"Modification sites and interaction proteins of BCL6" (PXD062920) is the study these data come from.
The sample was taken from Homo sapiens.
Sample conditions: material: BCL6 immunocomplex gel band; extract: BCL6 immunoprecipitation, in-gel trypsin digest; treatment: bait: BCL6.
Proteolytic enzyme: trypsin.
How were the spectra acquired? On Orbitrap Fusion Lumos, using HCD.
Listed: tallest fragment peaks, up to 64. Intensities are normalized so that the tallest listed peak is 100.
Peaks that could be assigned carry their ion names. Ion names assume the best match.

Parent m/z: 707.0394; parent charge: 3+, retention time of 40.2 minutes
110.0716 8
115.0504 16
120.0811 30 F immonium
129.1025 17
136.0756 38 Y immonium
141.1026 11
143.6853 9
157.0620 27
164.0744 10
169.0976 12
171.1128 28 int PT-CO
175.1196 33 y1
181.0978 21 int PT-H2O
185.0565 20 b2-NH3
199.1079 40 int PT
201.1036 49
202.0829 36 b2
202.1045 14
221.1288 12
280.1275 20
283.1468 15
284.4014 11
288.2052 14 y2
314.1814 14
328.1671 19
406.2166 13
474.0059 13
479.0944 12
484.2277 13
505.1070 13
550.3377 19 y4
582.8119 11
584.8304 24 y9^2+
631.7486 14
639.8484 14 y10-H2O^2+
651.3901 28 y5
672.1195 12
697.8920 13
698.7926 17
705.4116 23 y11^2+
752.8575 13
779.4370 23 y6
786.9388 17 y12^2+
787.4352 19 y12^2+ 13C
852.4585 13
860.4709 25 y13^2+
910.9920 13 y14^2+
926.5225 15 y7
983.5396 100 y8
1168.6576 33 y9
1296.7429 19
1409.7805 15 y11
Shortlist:
#1 SNPTFYLQK[Carbamidomethyl]GFQTYVLR, high, 90%
PTMs: carbamidomethylation on K9
Precursor error: +3.1 ppm
Matched intensity: 59%
Backbone bonds with an ion: 13 of 16
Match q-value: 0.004
Source protein: Acyl-CoA dehydrogenase family member 11 (ACAD11, Q709F0)
Position in protein: 54-70
Residues the ladder does not order: S1-N2, L7-Q8, Y14-V15